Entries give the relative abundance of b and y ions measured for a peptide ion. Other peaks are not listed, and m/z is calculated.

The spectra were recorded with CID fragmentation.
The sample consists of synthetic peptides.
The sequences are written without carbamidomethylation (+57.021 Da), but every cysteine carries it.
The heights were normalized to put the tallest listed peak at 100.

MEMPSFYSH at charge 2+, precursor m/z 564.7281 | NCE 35
243.109 | 23 "y2"
261.090 | 56 "b2"
277.124 | 2 "y4²⁺"
369.166 | 6 "y6²⁺"
392.131 | 34 "b3"
406.172 | 5 "y3"
434.687 | 35 "y7²⁺"
489.184 | 10 "b4"
499.208 | 17 "y8²⁺"
553.241 | 23 "y4"
576.216 | 3 "b5"
640.273 | 6 "y5"
723.284 | 5 "b6"
737.325 | 100 "y6"
868.366 | 47 "y7"
886.347 | 50 "b7"
973.379 | 19 "b8"
997.408 | 11 "y8"

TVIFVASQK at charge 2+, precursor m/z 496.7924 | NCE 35
147.113 | 1 "y1"
201.123 | 36 "b2"
275.171 | 1 "y2"
314.207 | 14 "b3"
340.192 | 1 "y6²⁺"
362.203 | 22 "y3"
396.734 | 27 "y7²⁺"
433.241 | 15 "y4"
446.269 | 1 "y8²⁺"
461.276 | 7 "b4"
532.309 | 14 "y5"
560.344 | 7 "b5"
631.381 | 13 "b6"
679.377 | 40 "y6"
718.413 | 1 "b7"
792.461 | 100 "y7"
846.472 | 2 "b8"
891.530 | 1 "y8"

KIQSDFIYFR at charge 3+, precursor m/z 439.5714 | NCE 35
175.119 | 3 "y1"
229.142 | 1 "b4²⁺"
242.186 | 1 "b2"
243.129 | 18 "y3²⁺"
286.656 | 1 "b5²⁺"
299.671 | 11 "y4²⁺"
322.187 | 13 "y2"
360.190 | 4 "b6²⁺"
370.245 | 4 "b3"
373.205 | 7 "y5²⁺"
416.732 | 32 "b7²⁺"
430.719 | 5 "y6²⁺"
457.277 | 1 "b4"
474.235 | 2 "y7²⁺"
485.251 | 100 "y3"
498.263 | 7 "b8²⁺"
538.264 | 1 "y8²⁺"
571.798 | 1 "b9²⁺"
572.304 | 10 "b5"
594.806 | 2 "y9²⁺"
598.335 | 12 "y4"
719.372 | 46 "b6"
745.403 | 1 "y5"
832.456 | 9 "b7"
860.430 | 1 "y6"
947.462 | 1 "y7"
995.520 | 1 "b8"

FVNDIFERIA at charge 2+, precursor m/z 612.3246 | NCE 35
203.139 | 5 "y2"
247.144 | 12 "b2"
359.240 | 17 "y3"
361.187 | 6 "b3"
476.214 | 13 "b4"
488.283 | 22 "y4"
489.256 | 10 "y8²⁺"
511.259 | 79 "b8²⁺"
538.790 | 4 "y9²⁺"
567.801 | 100 "b9²⁺"
589.298 | 44 "b5"
635.351 | 85 "y5"
736.366 | 9 "b6"
748.435 | 13 "y6"
863.462 | 11 "y7"
865.409 | 7 "b7"
977.505 | 45 "y8"
1021.510 | 32 "b8"
1076.573 | 1 "y9"
1134.594 | 1 "b9"

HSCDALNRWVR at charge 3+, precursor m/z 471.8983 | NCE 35
175.119 | 3 "y1"
225.098 | 7 "b2"
230.637 | 1 "y3²⁺"
250.582 | 1 "b4²⁺"
274.187 | 1 "y2"
286.100 | 1 "b5²⁺"
308.688 | 1 "y4²⁺"
342.642 | 1 "b6²⁺"
365.709 | 1 "y5²⁺"
385.129 | 1 "b3"
399.664 | 1 "b7²⁺"
422.251 | 1 "y6²⁺"
457.770 | 60 "y7²⁺"
460.267 | 13 "y3"
477.714 | 1 "b8²⁺"
500.156 | 20 "b4"
515.283 | 4 "y8²⁺"
570.754 | 2 "b9²⁺"
571.193 | 2 "b5"
595.298 | 33 "y9²⁺"
616.368 | 1 "y4"
620.288 | 8 "b10²⁺"
638.814 | 100 "y10²⁺"
684.277 | 1 "b6"
730.411 | 1 "y5"
798.320 | 1 "b7"
843.495 | 1 "y6"
954.421 | 1 "b8"